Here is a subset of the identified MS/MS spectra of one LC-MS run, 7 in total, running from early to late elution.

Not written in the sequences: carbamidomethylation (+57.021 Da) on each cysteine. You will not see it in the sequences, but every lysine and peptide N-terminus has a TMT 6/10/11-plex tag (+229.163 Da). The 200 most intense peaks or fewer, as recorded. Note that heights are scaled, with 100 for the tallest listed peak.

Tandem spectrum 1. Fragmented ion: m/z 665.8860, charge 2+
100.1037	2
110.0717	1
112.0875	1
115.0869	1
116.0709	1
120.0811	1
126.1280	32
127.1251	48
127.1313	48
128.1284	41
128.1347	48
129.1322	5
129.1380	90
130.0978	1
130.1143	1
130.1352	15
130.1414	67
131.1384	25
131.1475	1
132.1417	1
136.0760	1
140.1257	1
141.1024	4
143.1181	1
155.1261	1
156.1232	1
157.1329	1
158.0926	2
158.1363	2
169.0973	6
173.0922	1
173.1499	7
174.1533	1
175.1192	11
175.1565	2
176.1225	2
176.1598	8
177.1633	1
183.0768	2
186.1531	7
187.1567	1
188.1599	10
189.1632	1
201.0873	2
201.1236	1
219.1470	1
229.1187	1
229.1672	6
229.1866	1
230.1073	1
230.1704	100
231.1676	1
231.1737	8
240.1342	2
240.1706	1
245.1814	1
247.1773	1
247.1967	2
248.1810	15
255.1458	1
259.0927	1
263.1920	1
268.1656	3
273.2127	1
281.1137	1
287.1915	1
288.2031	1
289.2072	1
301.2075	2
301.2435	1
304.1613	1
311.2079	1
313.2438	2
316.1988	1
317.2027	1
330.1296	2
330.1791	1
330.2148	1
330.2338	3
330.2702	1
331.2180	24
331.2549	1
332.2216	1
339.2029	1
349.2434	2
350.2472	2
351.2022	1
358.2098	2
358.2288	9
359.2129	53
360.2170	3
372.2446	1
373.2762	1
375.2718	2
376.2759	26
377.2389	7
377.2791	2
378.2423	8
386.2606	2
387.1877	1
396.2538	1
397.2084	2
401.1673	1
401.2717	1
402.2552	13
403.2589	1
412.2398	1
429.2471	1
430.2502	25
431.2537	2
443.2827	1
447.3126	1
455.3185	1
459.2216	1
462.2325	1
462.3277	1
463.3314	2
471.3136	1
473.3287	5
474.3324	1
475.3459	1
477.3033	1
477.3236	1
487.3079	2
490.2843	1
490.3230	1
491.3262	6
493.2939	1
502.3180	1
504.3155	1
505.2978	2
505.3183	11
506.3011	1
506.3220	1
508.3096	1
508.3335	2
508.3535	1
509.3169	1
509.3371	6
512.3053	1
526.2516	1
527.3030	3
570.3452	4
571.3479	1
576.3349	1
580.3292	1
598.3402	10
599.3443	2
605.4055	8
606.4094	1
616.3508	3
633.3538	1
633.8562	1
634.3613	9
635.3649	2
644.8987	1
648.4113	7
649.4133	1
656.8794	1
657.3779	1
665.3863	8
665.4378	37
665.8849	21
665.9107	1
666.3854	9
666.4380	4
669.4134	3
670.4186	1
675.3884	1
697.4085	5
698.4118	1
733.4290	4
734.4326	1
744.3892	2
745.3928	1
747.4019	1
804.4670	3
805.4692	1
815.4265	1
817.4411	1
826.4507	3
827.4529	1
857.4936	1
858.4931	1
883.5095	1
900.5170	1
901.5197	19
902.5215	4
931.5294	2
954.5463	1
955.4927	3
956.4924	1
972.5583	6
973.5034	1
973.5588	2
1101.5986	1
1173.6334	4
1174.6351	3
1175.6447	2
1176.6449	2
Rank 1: EAPAVEEK - near certain, 99%
Calculated mass: 1329.7546 Da
Precursor error: +2.2 ppm
Intensity explained: 75%
Precursor neutral mass: 1329.757 Da
Order not fixed by the main ion series: none
Marked peaks:
230.17: whole tag
129.14: reporter
130.14: reporter
359.21: b1
127.13: reporter
127.13: reporter
128.13: reporter
128.13: reporter
126.13: reporter
376.28: y1
131.14: reporter
430.25: b2
331.22: a1
665.88: parent++
901.52: y6
130.14: reporter
402.26: a2
505.32: y2
598.34: b4
666.39: parent++ isotope
634.36: y3
231.17: whole tag isotope
169.10: int(AP)
972.56: y7
129.13: reporter
697.41: b5
141.10: int(AP-CO)
733.43: y4
570.35: a4
902.52: y6 isotope
826.45: b6
360.22: b1 isotope
669.41: a5
268.17: int(PAV)
527.30: b3
804.47: y5
955.49: b7
616.35: y3-H2O
431.25: b2 isotope
397.21: int(PAVE)
358.21: y4-H2O++
377.28: y1 isotope
240.13: int(APA)
487.31: y2-H2O
599.34: b4 isotope
635.36: y3 isotope
973.56: y7 isotope
506.32: y2 isotope
526.25: int(PAVEE)
332.22: a1 isotope
403.26: a2 isotope
954.55: y7-H2O
827.45: b6 isotope
201.12: int(VE-CO)
698.41: b5 isotope
956.49: b7 isotope
412.24: b2-H2O
132.14: reporter isotope
883.51: y6-H2O
805.47: y5 isotope
657.38: parent-NH3++
229.12: int(VE)
259.09: int(EE)
339.20: int(APAV)
571.35: a4 isotope
656.88: parent-H2O++
131.15: reporter
670.42: a5 isotope
734.43: y4 isotope
580.33: b4-H2O

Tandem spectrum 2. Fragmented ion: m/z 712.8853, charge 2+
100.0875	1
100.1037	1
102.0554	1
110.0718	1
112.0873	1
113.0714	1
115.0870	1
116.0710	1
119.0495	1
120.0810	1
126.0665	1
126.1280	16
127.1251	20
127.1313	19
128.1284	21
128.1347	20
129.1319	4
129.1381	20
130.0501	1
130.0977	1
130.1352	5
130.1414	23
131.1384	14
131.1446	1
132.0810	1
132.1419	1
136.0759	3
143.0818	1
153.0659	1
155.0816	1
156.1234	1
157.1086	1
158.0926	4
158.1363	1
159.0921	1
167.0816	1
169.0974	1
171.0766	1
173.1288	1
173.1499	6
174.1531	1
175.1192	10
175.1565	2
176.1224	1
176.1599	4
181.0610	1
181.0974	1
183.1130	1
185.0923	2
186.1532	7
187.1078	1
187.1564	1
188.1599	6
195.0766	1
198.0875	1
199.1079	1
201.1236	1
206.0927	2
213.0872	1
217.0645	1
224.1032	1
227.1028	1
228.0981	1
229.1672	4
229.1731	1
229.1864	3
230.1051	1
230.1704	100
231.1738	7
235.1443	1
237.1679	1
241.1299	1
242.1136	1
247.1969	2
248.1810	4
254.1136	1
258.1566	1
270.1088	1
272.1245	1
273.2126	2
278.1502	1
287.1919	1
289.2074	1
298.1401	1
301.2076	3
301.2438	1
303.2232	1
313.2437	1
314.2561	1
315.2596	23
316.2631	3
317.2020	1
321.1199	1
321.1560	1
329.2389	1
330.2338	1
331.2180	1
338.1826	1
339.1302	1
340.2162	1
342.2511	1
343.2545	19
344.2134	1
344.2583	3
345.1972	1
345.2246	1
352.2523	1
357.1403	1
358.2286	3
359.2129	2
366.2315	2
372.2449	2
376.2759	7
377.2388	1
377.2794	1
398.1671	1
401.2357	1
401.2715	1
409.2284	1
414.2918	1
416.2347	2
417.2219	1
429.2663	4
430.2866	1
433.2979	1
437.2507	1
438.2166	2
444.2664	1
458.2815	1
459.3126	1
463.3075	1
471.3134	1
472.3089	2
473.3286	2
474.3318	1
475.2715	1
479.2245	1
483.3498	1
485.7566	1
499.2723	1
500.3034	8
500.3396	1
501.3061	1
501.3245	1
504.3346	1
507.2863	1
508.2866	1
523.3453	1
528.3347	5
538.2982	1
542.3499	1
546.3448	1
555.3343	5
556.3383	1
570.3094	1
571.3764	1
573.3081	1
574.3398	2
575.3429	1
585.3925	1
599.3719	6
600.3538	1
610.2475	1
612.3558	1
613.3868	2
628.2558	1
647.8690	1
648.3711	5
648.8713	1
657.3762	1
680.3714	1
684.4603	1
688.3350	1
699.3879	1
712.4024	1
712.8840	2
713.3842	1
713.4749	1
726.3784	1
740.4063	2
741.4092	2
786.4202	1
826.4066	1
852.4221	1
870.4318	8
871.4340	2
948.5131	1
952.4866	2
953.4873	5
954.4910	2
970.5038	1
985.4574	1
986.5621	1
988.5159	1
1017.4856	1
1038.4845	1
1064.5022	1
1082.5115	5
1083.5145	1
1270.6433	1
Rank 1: LPDGSSTTVYR - very likely, 90%
Calculated mass: 1423.7510 Da
Precursor error: +3.5 ppm
Intensity explained: 66%
Precursor neutral mass: 1423.756 Da
Order not fixed by the main ion series: none
Marked peaks:
230.17: whole tag
315.26: a1
130.14: reporter
128.13: reporter
129.14: reporter
128.13: reporter
127.13: reporter
343.25: b1
127.13: reporter
126.13: reporter
131.14: reporter
175.12: y1
870.43: y8
231.17: whole tag isotope
130.14: reporter
555.33: b3
1082.51: y10
158.09: y1-NH3
129.13: reporter
136.08: imm(Y)
316.26: a1 isotope
344.26: b1 isotope
871.43: y8 isotope
712.88: parent++
321.16: y2-NH3
1083.51: y10 isotope
112.09: imm(R-NH3)
270.11: int(PDG)
556.34: b3 isotope
131.14: reporter
338.18: y2
970.50: b8-H2O
357.14: int(PDGS)
713.38: parent++ isotope
699.39: b5
612.36: b4
176.12: y1 isotope
1064.50: y10-H2O
852.42: y8-H2O
786.42: b6
988.52: b8
985.46: y9
726.38: y6
538.30: y4
132.14: reporter isotope
157.11: y1-H2O
437.25: y3

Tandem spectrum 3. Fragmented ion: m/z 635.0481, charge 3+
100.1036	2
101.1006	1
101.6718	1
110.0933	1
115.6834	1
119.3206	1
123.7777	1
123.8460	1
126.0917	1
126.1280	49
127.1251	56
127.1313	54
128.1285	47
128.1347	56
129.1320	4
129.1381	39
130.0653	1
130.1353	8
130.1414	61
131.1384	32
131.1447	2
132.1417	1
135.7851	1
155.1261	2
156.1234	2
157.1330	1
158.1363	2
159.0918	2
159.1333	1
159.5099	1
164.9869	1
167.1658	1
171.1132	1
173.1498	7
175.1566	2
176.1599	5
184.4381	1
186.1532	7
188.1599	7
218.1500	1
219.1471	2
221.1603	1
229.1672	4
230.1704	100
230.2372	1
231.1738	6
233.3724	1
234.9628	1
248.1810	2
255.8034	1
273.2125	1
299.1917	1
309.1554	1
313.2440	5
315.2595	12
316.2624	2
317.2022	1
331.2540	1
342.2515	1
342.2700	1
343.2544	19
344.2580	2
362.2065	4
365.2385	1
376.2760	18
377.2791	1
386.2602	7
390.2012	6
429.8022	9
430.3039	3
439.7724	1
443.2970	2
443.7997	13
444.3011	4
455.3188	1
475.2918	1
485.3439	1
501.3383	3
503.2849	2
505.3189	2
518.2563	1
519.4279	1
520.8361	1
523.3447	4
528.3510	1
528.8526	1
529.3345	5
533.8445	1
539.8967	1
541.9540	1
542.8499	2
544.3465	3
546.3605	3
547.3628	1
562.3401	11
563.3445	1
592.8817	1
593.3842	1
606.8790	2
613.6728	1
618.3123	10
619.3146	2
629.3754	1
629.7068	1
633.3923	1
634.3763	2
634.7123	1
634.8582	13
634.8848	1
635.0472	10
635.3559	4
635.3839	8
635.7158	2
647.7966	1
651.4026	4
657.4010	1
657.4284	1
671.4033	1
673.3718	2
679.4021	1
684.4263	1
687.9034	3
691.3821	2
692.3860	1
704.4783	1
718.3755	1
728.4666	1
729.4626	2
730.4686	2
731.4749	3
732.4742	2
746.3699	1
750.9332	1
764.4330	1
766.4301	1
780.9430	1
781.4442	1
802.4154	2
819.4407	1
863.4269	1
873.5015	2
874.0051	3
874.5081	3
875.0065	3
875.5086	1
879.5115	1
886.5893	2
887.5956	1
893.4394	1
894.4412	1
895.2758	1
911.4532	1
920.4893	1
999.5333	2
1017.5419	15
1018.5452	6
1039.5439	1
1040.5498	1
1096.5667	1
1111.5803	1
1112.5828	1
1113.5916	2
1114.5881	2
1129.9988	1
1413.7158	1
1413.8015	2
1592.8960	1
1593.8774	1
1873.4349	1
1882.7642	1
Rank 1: LWKPTQEGEK - near certain, 99%
Calculated mass: 1902.1183 Da
Precursor error: +2.2 ppm
Intensity explained: 77%
Precursor neutral mass: 1902.122 Da
Order not fixed by the main ion series: none
Marked peaks:
230.17: whole tag
130.14: reporter
128.13: reporter
127.13: reporter
127.13: reporter
126.13: reporter
128.13: reporter
129.14: reporter
131.14: reporter
343.25: b1
376.28: y1
1017.54: y7
443.80: b3++
315.26: a1
562.34: y3
635.05: parent+++
635.38: parent+++ isotope
130.14: reporter
231.17: whole tag isotope
1018.55: y7 isotope
529.33: b2
129.13: reporter
444.30: b3++ isotope
501.34: a2
687.90: y8++
505.32: y2
691.38: y4
802.42: y5-NH3
344.26: b1 isotope
635.72: parent+++ 2nd isotope
673.37: y4-H2O
159.09: imm(W)
131.14: reporter
886.59: b3
542.85: b5++
316.26: a1 isotope
999.53: y7-H2O
606.88: b6++
671.40: b7++
780.94: y9++
377.28: y1 isotope
920.49: y6
692.39: y4 isotope
132.14: reporter isotope
781.44: y9++ isotope
819.44: y5
563.34: y3 isotope
887.60: b3 isotope
764.43: b9++
629.38: parent-NH3+++
684.43: int(KPTQ)
629.71: parent-NH3+++ isotope
533.84: b5-H2O++

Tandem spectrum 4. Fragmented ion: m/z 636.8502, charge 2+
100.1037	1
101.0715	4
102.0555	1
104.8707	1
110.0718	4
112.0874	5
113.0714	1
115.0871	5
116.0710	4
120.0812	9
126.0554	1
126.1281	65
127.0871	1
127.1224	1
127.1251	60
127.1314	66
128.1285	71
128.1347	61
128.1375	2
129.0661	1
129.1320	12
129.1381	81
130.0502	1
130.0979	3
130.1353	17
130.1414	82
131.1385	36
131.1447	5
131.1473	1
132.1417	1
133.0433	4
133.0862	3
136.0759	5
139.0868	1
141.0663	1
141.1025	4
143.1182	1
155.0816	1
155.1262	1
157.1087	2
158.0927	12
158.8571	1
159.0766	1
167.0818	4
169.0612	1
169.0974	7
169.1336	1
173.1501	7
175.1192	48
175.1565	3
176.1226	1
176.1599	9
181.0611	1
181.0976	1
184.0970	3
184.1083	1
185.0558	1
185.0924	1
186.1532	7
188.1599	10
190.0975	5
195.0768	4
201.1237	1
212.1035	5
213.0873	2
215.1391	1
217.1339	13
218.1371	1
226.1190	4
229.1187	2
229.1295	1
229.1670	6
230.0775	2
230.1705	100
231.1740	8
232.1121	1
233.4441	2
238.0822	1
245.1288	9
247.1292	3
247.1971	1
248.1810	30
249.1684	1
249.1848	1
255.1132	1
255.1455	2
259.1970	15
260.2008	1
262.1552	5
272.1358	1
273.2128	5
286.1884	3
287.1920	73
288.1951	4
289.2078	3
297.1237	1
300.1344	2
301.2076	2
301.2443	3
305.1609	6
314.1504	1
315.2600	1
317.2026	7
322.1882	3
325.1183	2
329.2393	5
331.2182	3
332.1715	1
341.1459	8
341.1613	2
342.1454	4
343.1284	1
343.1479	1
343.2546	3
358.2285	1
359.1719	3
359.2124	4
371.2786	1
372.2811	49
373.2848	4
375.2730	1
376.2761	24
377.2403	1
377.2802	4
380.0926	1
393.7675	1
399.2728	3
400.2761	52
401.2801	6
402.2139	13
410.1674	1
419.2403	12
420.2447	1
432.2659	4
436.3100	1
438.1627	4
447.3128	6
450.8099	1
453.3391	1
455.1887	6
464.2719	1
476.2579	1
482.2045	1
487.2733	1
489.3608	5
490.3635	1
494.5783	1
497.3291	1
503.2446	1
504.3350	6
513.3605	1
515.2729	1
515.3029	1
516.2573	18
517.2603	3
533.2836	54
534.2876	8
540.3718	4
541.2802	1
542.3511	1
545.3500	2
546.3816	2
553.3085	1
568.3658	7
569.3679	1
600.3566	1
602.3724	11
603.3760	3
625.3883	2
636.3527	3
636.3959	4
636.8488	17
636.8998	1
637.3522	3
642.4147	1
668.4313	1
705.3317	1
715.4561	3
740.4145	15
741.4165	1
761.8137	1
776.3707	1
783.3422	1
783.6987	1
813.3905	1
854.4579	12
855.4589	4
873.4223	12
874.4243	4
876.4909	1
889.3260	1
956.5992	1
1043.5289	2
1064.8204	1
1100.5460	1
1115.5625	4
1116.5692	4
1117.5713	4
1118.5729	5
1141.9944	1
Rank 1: GLPAGDNPFR - near certain, 99%
Calculated mass: 1271.6825 Da
Precursor error: +2.6 ppm
Intensity explained: 77%
Precursor neutral mass: 1271.686 Da
Order not fixed by the main ion series: none
Marked peaks:
230.17: whole tag
130.14: reporter
129.14: reporter
287.19: b1
128.13: reporter
127.13: reporter
126.13: reporter
128.13: reporter
127.13: reporter
533.28: y4
400.28: b2
372.28: a2
175.12: y1
131.14: reporter
516.26: y4-NH3
636.85: parent++
130.14: reporter
259.20: a1
740.41: b6
217.13: int(PF-CO)
402.21: y3-NH3
873.42: y8
854.46: b7
158.09: y1-NH3
419.24: y3
129.13: reporter
245.13: int(PF)
120.08: imm(F)
534.29: y4 isotope
231.17: whole tag isotope
341.15: int(PAGD)
568.37: b4
169.10: int(PA)
305.16: y2-NH3
455.19: int(PAGDN)
401.28: b2 isotope
112.09: imm(R-NH3)
212.10: int(NP)
131.14: reporter
874.42: y8 isotope
288.20: b1 isotope
855.46: b7 isotope
226.12: int(PAG)
101.07: int(AG-CO)
141.10: int(PA-CO)
540.37: a4
373.28: a2 isotope
359.17: int(NPF)
517.26: y4-NH3 isotope
637.35: parent++ isotope
322.19: y2
625.39: b5
230.08: int(DN)
157.11: y1-H2O
128.14: reporter
176.12: y1 isotope
776.37: y7
132.14: reporter isotope
497.33: b3
705.33: y6
515.27: y4-H2O
420.24: y3 isotope
260.20: a1 isotope
129.07: int(AG)
127.12: reporter
184.11: int(NP-CO)
741.42: b6 isotope
218.14: int(PF-CO) isotope
131.15: reporter
569.37: b4 isotope

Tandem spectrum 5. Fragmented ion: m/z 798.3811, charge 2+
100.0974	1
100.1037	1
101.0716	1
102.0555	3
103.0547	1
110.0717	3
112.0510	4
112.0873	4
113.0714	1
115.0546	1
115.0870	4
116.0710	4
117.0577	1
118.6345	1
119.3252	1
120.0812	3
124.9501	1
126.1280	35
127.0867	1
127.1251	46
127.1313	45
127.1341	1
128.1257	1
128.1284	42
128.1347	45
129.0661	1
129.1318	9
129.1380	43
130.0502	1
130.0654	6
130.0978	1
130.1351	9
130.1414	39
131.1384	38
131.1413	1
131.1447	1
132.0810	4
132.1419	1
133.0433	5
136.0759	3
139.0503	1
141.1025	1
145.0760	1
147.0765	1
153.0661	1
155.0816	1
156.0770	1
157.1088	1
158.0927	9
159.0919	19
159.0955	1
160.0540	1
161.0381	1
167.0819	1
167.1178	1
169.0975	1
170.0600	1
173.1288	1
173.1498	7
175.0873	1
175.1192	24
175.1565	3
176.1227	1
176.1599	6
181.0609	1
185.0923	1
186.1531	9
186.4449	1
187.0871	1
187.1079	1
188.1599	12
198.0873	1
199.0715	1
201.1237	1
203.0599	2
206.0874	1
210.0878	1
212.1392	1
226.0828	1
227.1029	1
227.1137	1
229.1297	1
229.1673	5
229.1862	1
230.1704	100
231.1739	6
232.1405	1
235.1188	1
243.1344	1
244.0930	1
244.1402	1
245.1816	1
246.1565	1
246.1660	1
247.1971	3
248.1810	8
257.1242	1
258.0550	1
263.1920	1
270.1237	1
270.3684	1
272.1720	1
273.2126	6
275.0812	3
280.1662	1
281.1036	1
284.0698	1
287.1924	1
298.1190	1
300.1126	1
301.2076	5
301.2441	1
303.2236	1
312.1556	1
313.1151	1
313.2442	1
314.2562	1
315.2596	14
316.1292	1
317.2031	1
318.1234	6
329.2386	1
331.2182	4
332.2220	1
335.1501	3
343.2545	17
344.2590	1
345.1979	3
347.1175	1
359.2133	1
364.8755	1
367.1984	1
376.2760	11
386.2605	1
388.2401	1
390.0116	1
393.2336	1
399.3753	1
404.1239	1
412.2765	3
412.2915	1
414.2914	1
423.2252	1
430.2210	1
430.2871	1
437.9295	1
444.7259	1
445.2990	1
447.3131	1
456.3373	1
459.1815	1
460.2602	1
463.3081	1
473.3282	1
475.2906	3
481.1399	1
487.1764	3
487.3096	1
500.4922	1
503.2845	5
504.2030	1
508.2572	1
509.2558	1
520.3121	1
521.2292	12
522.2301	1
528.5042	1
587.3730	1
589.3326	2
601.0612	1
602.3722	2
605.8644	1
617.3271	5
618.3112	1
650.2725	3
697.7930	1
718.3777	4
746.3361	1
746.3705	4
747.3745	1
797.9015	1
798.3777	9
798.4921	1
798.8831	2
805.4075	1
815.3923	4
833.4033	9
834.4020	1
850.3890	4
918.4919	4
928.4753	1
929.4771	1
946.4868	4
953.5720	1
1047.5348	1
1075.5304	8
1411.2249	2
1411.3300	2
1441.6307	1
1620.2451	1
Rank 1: LCNESIEWCR - near certain, 99%
Calculated mass: 1594.7435 Da
Precursor error: +2.6 ppm
Intensity explained: 74%
Precursor neutral mass: 1594.748 Da
Order not fixed by the main ion series: none
Marked peaks:
230.17: whole tag
127.13: reporter
127.13: reporter
128.13: reporter
129.14: reporter
128.13: reporter
130.14: reporter
131.14: reporter
126.13: reporter
175.12: y1
159.09: imm(W)
343.25: b1
315.26: a1
521.23: y3
129.13: reporter
833.40: b5
130.14: reporter
798.38: parent++
158.09: y1-NH3
1075.53: b7
318.12: y2-NH3
231.17: whole tag isotope
503.28: b2
133.04: imm(C(cam))
617.33: b3
850.39: y6
815.39: b5-H2O
746.37: b4
918.49: a6
718.38: a4
112.09: imm(R-NH3)
946.49: b6
335.15: y2
650.27: y4
475.29: a2
102.06: imm(E)
798.88: parent++ isotope
589.33: a3
404.12: int(CNE)
127.13: reporter
157.11: y1-H2O
131.14: reporter
928.48: b6-H2O
929.48: b6-H2O isotope
805.41: a5
522.23: y3 isotope
747.37: b4 isotope
504.20: y3-NH3
159.10: y1-NH3 isotope
834.40: b5 isotope
1047.53: a7
131.14: reporter
176.12: y1 isotope
344.26: b1 isotope
746.34: y5-NH3
128.13: reporter

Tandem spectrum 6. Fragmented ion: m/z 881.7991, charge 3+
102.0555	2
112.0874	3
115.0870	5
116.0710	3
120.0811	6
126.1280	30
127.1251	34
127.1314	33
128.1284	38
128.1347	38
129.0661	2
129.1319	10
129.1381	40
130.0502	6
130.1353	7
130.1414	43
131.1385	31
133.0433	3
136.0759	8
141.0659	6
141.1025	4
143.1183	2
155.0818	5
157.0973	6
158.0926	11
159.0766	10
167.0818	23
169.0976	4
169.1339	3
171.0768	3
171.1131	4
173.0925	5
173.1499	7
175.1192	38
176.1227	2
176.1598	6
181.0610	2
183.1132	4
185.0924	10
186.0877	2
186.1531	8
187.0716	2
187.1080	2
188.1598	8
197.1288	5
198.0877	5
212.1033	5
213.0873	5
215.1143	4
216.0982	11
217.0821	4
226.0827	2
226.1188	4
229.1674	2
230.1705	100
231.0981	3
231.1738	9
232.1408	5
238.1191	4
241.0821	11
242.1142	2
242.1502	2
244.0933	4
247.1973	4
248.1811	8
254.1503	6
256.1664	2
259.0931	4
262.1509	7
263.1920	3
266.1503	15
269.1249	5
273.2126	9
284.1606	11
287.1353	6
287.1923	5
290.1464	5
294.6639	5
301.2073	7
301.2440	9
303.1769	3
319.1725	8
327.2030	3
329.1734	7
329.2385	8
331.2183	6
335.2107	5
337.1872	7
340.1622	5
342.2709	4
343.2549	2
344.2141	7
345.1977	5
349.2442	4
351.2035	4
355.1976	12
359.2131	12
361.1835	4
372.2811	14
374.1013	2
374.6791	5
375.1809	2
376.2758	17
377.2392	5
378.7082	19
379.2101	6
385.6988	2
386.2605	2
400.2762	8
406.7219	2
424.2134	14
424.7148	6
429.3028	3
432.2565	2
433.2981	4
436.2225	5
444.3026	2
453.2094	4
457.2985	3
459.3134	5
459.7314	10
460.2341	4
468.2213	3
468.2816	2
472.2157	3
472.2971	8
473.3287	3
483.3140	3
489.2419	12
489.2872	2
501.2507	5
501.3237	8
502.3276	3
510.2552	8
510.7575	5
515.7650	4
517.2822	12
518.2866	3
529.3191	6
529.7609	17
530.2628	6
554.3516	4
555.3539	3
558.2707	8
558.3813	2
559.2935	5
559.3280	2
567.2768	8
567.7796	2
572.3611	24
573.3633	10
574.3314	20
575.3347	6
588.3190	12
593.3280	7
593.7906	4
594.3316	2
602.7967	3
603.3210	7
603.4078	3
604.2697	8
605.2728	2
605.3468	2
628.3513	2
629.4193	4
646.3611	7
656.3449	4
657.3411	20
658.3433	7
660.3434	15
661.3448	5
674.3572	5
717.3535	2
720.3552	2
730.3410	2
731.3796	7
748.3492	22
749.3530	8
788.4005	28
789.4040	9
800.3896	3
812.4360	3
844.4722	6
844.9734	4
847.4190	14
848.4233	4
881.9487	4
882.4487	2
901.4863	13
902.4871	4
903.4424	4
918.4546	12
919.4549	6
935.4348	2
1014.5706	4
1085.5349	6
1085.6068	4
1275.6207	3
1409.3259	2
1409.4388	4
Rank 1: ASEACVATGGAAPSVAIIGAGGNIGSR - near certain, 99%
Calculated mass: 2642.3649 Da
Precursor error: +4.0 ppm
Intensity explained: 49%
Precursor neutral mass: 2642.375 Da
Order not fixed by the main ion series: S2-E3, T8-A12, P13-V15, G22-N23
Marked peaks:
230.17: whole tag
130.14: reporter
129.14: reporter
175.12: y1
128.13: reporter
128.13: reporter
127.13: reporter
127.13: reporter
131.14: reporter
126.13: reporter
788.40: y9
748.35: b5
660.34: y7
266.15: int(PSV-H2O)
847.42: b6
901.49: y10
588.32: b4
355.20: int(APSV)
517.28: b3
918.45: b7
284.16: int(PSV)
158.09: y1-NH3
216.10: int(TGG)
129.13: reporter
231.17: whole tag isotope
273.21: a1
789.40: y9 isotope
319.17: y3
749.35: b5 isotope
731.38: y8
130.14: reporter
603.32: y6
301.21: b1
262.15: y2
287.14: int(ATGG)
919.45: b7 isotope
661.34: y7 isotope
198.09: int(TGG-H2O)
1014.57: y11
848.42: b6 isotope
902.49: y10 isotope
1085.61: y12
133.04: imm(C(cam))
1275.62: b12
112.09: imm(R-NH3)
518.29: b3 isotope
468.28: int(PSVAI)
432.26: y4
186.09: int(GGA)
730.34: b5-H2O
489.29: a3
176.12: y1 isotope
720.36: a5
102.06: imm(E)
385.70: y9-H2O++
242.15: int(IGA)

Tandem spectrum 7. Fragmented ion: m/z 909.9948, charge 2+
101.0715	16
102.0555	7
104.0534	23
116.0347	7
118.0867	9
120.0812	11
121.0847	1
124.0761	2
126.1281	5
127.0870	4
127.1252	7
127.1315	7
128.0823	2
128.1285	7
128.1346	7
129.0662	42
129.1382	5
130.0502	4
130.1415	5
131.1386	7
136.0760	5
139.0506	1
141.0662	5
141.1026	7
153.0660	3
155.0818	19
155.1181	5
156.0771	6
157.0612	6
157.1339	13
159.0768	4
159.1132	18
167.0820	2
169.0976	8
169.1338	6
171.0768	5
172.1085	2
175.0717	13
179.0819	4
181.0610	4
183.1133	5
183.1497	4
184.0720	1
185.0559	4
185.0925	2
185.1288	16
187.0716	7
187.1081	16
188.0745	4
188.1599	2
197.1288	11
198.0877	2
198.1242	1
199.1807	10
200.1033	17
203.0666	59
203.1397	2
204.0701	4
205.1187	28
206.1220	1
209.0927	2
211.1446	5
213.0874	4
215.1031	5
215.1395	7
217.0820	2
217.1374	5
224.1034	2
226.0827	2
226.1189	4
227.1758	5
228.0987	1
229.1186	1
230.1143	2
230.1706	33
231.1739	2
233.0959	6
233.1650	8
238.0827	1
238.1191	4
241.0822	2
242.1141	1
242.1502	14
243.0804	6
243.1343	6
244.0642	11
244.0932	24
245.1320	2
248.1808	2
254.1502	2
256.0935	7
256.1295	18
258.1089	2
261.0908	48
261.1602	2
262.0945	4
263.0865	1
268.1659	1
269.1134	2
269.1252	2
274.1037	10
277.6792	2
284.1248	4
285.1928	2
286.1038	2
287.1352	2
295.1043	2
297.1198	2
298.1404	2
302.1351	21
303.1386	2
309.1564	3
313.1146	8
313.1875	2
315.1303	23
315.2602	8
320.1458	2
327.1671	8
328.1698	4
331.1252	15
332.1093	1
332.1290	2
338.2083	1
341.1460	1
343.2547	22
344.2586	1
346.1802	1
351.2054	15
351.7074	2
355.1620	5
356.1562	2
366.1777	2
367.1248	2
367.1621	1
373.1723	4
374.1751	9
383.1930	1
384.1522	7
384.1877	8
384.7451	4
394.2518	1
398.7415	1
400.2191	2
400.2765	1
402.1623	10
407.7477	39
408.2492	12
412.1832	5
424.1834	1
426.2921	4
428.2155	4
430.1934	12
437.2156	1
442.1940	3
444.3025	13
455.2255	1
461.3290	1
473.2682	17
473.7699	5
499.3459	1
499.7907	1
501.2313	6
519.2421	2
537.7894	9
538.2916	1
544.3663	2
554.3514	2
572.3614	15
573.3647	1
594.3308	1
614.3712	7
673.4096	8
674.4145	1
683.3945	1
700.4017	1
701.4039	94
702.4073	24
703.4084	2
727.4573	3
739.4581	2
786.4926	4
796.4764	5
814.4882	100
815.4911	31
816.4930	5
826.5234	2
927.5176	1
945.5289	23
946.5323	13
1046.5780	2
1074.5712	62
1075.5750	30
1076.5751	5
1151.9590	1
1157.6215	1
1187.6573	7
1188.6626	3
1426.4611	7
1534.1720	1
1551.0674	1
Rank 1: ITQELMEIIAGADSV - near certain, 99%
Calculated mass: 1817.9648 Da
Precursor error: +5.7 ppm
Intensity explained: 53%
Precursor neutral mass: 1817.975 Da
Order not fixed by the main ion series: A10-A12
Marked peaks:
814.49: b5
701.40: b4
1074.57: b7
230.17: whole tag
815.49: b5 isotope
1075.58: b7 isotope
205.12: y2
244.09: int(GAD)
702.41: b4 isotope
104.05: imm(M)
315.13: int(AGAD)
945.53: b6
343.25: b1
302.14: y3-H2O
200.10: int(AGA)
101.07: imm(Q)
187.11: y2-H2O
572.36: b3
331.13: int(GADS)
242.15: int(IAG)
444.30: b2
946.53: b6 isotope
430.19: y5-H2O
274.10: int(ADS)
374.18: int(ELM)
118.09: y1
315.26: a1
673.41: a4
1187.66: b8
256.09: int(ADS-H2O)
102.06: imm(E)
127.13: reporter
131.14: reporter
128.13: reporter
128.13: reporter
127.13: reporter
501.23: y6-H2O
126.13: reporter
1076.58: b7 2nd isotope
129.14: reporter
130.14: reporter
816.49: b5 2nd isotope
796.48: b5-H2O
426.29: b2-H2O
786.49: a5
373.17: y4-H2O
1188.66: b8 isotope
703.41: b4 2nd isotope
554.35: b3-H2O
313.19: int(IAGA)
320.15: y3
544.37: a3
231.17: whole tag isotope
1046.58: a7
303.14: y3-H2O isotope
519.24: y6
332.13: int(GADS) isotope
674.41: a4 isotope
927.52: b6-H2O
344.26: b1 isotope
206.12: y2 isotope
573.36: b3 isotope
683.39: b4-H2O

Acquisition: Origin (species): Emiliania huxleyi. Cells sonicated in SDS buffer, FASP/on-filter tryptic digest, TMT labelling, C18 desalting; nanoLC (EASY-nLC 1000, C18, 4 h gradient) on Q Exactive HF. The proteins underwent trypsin digestion. Spectra were recorded on Q Exactive HF using HCD fragmentation.